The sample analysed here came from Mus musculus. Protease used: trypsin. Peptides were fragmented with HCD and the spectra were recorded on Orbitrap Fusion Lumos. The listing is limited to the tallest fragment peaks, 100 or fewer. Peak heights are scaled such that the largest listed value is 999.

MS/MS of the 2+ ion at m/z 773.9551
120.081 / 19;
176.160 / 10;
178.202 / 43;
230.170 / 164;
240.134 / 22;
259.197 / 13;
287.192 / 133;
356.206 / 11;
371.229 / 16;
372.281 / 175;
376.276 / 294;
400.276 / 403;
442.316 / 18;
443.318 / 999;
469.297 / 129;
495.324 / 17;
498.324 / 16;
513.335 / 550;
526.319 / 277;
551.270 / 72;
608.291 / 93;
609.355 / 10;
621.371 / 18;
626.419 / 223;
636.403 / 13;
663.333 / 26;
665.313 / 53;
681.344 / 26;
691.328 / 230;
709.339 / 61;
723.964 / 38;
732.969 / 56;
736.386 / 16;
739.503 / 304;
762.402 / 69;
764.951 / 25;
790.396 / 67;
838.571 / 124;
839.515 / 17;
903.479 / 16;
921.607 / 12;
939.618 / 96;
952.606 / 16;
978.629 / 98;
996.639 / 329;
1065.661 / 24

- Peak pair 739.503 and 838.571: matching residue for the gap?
  Delta = 99.068; match: valine (V) (residue mass 99.068).

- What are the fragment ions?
  376.28: y1 +K[TMT6plex], 513.34: y2 +H, 626.42: y3 +I, 739.50: y4 +L, 838.57: y5 +V, 939.62: y6 +T, 996.64: y7 +G, 287.19: b1 +[TMT6plex]-G, 400.28: b2 +L, 551.27: b3 +C[Trioxidation], 608.29: b4 +G, 709.34: b5 +T, 495.32: y2-H2O, 921.61: y6-H2O, 978.63: y7-H2O, 691.33: b5-H2O, 790.40: b6-H2O, 903.48: b7-H2O, 259.20: a1, 372.28: a2, 681.34: a5, 764.95: precursor-H2O++, 371.23: int(GTVL), 230.17: whole tag

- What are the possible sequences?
  [TMT6plex]-GLC[Trioxidation]GTVLIHK[TMT6plex] [good, 90%]